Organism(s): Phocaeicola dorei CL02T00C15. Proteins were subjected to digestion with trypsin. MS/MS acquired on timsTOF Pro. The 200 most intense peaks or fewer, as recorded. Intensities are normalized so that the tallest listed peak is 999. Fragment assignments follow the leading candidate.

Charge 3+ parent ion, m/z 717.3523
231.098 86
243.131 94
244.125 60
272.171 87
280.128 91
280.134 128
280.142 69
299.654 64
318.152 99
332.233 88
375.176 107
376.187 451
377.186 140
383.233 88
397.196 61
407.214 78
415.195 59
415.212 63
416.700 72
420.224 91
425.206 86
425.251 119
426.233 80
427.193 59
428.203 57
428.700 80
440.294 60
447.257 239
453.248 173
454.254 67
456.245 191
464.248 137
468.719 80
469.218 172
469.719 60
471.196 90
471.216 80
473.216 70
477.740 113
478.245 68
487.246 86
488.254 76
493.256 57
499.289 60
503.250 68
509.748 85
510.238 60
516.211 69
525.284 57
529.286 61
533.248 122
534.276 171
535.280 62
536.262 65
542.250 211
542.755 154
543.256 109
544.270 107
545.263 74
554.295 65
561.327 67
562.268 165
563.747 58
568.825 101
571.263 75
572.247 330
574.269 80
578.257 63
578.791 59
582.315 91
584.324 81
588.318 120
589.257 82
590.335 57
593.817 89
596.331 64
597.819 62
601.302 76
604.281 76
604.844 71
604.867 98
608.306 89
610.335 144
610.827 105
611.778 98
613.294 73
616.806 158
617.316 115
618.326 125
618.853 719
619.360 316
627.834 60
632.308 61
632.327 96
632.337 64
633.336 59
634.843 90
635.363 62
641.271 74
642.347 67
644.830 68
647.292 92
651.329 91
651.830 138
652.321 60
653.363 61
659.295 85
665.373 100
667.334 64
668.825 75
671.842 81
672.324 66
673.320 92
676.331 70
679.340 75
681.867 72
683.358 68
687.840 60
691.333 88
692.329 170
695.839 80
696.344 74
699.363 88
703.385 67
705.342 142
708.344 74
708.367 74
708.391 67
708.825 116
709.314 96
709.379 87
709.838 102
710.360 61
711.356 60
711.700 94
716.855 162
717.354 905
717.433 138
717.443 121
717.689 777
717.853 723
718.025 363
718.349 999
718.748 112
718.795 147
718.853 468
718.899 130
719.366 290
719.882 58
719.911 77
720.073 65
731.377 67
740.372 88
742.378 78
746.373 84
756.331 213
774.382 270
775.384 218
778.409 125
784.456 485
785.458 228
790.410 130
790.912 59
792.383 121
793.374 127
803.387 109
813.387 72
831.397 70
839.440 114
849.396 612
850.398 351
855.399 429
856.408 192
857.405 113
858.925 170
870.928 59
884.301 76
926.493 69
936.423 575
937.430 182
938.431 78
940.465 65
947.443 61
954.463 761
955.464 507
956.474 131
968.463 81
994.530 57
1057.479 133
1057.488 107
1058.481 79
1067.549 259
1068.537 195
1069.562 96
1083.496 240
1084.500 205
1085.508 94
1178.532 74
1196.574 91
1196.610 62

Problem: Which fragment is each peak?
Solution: 244.125 (a3), 332.233 (y3), 425.206 (y8^2+), 428.203 (b8^2+), 447.257 (y4), 468.719 (y9^2+), 477.740 (b9^2+), 478.245 (b9^2+ isotope), 525.284 (b10-18^2+), 533.248 (y10-18^2+), 534.276 (b10^2+), 542.250 (y10^2+), 542.755 (y10^2+ isotope), 543.256 (y10^2+ 2nd isotope), 544.270 (y5-18), 545.263 (y5-17), 572.247 (b5), 651.329 (b12^2+), 651.830 (b12^2+ isotope), 673.320 (y6-18), 691.333 (y6), 717.354 (precursor^3+), 717.689 (precursor^3+ isotope), 718.025 (precursor^3+ 2nd isotope), 756.331 (b7), 792.383 (y7), 831.397 (y8-18), 849.396 (y8), 850.398 (y8 isotope), 855.399 (b8), 856.408 (b8 isotope), 857.405 (b8 2nd isotope), 936.423 (y9), 937.430 (y9 isotope), 938.431 (y9 2nd isotope), 954.463 (b9), 955.464 (b9 isotope), 956.474 (b9 2nd isotope), 1067.549 (b10), 1083.496 (y10), 1084.500 (y10 isotope), 1085.508 (y10 2nd isotope), 1196.574 (y11), 1196.610 (b11-18)

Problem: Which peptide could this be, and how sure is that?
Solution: DGVYHPSVVIFSGTEDN(+0.98)GKK - probable, 95%

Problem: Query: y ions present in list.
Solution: y3, y4, y6, y7, y8, y9, y10 and y11.

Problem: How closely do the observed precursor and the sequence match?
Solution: Calculation gives m/z 717.3515, hence an error of +1.1 ppm.

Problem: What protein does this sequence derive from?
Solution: Lipoprotein (E1J06_13170, A0AAX2R576), residues 162 to 181.

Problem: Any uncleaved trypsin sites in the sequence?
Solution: Missed cleavages: 1; C-terminal to K19.